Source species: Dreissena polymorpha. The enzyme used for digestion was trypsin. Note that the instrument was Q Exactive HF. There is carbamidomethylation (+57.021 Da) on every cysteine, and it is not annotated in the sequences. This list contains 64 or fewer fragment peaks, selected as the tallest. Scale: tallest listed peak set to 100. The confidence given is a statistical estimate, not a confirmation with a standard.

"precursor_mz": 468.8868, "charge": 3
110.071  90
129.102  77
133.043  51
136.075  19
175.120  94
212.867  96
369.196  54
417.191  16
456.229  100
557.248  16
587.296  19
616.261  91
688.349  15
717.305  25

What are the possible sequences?
MREIGTTCSGHR (0.99)

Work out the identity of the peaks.
imm(H) = 110.071 | imm(C(cam)) = 133.043 | y1 = 175.120 | y3 = 369.196 | b3 = 417.191 | y4 = 456.229 | b5 = 587.296 | y5 = 616.261 | b6 = 688.349 | y6 = 717.305

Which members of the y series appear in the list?
y1, y3, y4, y5 and y6.